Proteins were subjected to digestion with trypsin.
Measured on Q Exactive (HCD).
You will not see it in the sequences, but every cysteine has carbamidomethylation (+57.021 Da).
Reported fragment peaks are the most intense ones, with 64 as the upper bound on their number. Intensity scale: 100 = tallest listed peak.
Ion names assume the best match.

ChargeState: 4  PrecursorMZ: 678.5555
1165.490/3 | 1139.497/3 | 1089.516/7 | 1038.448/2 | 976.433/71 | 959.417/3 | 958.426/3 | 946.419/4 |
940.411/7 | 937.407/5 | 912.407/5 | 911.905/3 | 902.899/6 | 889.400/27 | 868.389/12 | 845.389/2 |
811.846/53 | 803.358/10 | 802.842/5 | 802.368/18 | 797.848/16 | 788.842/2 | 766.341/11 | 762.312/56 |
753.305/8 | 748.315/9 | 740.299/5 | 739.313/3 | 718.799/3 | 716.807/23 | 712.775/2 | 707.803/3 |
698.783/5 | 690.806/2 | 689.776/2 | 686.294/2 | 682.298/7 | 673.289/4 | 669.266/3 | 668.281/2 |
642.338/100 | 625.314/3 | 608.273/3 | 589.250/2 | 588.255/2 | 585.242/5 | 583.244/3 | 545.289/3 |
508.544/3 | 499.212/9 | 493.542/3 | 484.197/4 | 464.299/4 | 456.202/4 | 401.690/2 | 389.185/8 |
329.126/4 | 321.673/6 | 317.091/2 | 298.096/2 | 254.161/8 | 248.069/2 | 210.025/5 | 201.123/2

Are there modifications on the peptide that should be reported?
Nope.

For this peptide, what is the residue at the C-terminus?
C, cysteine.

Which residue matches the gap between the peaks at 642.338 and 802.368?
The two peaks differ by 160.030; this matches cysteine (C) with carbamidomethylation, residue mass 160.031.

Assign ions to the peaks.
  389.185 y3
  545.289 y4
  642.338 y5
  321.673 y5++
  802.368 y6
  401.690 y6++
  889.400 y7
  976.433 y8
  1089.516 y9
  484.197 b4
  585.242 b5
  686.294 b6
  1165.490 b9
  583.244 b9++
  682.298 b11++
  762.312 b12++
  508.544 b12+++
  811.846 b13++
  868.389 b14++
  911.905 b15++
  608.273 b15+++
  625.314 y5-NH3
  958.426 y8-H2O
  329.126 b3-H2O
  668.281 b6-H2O
  673.289 b11-H2O++
  753.305 b12-H2O++
  802.842 b13-H2O++
  902.899 b15-H2O++
  946.419 b16-H2O++
  456.202 a4
  201.123 int. IS
  248.069 int. SC
  254.161 int. RP
  298.096 int. CH
  464.299 int. PRPL
  912.407 b15++ 13C

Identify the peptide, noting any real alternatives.
VSCHTTCYRPTCVISSCPRPLC, near certain

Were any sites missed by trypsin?
Zero missed sites.